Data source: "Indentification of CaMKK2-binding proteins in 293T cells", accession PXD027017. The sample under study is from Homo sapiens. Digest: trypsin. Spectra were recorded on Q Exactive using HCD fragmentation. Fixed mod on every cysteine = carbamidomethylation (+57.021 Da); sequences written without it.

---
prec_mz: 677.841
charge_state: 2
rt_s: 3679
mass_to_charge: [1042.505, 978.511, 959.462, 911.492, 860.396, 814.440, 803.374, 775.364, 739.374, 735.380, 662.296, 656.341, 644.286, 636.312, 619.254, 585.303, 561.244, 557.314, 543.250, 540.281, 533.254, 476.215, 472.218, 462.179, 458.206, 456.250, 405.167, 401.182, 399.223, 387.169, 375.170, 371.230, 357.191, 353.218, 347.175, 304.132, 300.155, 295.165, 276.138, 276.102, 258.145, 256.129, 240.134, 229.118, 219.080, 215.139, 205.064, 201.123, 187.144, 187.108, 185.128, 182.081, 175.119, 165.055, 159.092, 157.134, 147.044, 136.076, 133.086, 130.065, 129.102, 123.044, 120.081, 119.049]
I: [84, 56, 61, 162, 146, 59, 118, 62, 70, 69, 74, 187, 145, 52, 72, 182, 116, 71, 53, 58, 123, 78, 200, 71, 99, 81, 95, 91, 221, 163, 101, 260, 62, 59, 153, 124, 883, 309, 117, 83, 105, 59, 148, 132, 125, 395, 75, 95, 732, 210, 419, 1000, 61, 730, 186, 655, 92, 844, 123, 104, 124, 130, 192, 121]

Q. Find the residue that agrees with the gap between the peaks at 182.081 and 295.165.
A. The gap amounts to 113.084; the matching residue is leucine or isoleucine (L/I) at residue mass 113.084.

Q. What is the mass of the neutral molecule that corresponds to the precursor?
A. 1353.667 Da, which is the difference m/z − 1.00728 multiplied by 2.

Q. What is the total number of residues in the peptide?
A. Its length is 12 residues.

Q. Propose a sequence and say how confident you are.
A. ALDVWAM(+15.99)GVTLY (almost certain)

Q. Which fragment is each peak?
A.
136.076  Y immonium
157.134  a2
159.092  W immonium
182.081  y1
185.128  b2
187.144  internal TL-CO
201.123  internal VT
205.064  internal M(+15.99)G
215.139  internal TL
219.080  internal AM(+15.99)
229.118  internal LD
240.134  internal GVT-H2O
258.145  internal GVT
276.102  internal AM(+15.99)G
295.165  y2
300.155  b3
304.132  internal M(+15.99)GV
357.191  internal VWA
371.230  a4
375.170  internal AM(+15.99)GV
399.223  b4
401.182  internal DVW
462.179  internal WAM(+15.99)G
472.218  internal DVWA
585.303  b5
656.341  b6
739.374  b7-CH4SO
803.374  b7
860.396  b8
959.462  b9
1042.505  b10-H2O

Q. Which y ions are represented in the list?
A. y1 and y2.

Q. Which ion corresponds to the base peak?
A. The signal at m/z 182.081 is annotated y1: the last residue (Y), charge 1+.

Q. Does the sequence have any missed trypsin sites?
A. No missed sites.

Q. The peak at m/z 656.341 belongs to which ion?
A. The annotation at m/z 656.341 is b6, which stands for the first 6 residues (ALDVWA), charge 1+.